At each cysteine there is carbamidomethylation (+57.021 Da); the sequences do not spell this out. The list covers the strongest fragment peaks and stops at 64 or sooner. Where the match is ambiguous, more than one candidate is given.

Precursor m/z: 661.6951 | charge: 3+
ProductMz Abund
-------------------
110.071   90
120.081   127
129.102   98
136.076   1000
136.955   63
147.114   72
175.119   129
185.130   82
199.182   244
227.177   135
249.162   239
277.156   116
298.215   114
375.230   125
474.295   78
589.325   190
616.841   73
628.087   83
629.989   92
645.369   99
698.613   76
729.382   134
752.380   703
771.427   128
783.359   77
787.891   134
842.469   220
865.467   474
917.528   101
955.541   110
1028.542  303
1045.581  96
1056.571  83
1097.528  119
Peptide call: LLAVTDTGALYLYDVEVK (near certain)
PTMs: none
Elemental formula: C92H147N19O29
Calculated mass: 1982.0612 Da
Intensity explained: 74%
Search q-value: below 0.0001
Taxon: Homo sapiens
Peak assignments:
| m/z | ion |
|---|---|
| 136.076 | imm Y |
| 752.380 | y(6) |
| 865.467 | y(7) |
| 1028.542 | y(8) |
| 199.182 | a(2) |
| 249.162 | int. LY-CO |
| 842.469 | b(9) |
| 589.325 | y(5) |
| 227.177 | b(2) |
| 771.427 | b(8) |
| 375.230 | y(3) |
| 277.156 | int. LY |
| 298.215 | b(3) |
| 955.541 | b(10) |
| 129.102 | y(1)-H2O |
| 185.130 | int. LA |
| 474.295 | y(4) |
| 147.114 | y(1) |

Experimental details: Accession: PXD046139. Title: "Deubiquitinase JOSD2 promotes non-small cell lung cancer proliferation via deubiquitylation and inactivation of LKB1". Biological source: Homo sapiens. Sample details: material: cell lysate affinity pull-down. The digest was prepared with trypsin. Fragment spectra were generated by HCD and measured on Q Exactive Plus.